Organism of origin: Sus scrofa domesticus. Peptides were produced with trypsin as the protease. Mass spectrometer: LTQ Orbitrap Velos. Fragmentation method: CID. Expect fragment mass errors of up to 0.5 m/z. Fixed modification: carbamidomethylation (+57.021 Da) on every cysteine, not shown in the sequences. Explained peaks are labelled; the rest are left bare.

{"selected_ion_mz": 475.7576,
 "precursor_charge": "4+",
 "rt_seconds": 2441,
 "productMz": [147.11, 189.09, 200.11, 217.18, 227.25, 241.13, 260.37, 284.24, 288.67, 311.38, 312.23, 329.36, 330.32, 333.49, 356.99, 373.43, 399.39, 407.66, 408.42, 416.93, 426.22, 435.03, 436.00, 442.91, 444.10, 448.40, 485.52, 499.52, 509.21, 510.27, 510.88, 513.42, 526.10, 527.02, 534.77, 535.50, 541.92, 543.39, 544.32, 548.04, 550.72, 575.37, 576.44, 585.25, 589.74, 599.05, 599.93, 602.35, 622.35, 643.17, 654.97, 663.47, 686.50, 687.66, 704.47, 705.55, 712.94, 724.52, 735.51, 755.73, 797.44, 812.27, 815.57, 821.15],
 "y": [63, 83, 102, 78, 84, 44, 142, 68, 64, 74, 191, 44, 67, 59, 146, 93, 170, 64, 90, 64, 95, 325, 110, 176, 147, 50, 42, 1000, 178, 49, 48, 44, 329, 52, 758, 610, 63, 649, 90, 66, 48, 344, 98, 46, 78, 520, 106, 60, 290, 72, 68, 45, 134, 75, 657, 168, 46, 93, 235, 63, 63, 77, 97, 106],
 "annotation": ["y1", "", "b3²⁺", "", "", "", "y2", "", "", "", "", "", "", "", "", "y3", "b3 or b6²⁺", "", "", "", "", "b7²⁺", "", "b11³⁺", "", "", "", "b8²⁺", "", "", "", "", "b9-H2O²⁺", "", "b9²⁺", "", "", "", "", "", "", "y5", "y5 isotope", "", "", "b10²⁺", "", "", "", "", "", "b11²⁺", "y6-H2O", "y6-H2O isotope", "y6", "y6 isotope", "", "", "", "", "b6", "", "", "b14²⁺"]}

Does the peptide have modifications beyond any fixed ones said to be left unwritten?
Negative.

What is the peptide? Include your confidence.
RIERELAEAQEDSILK - 0.99

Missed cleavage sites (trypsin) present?
The number of missed sites is 2: after R1 and R4.

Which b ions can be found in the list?
b3, b6, b7, b8, b9, b10, b11 and b14.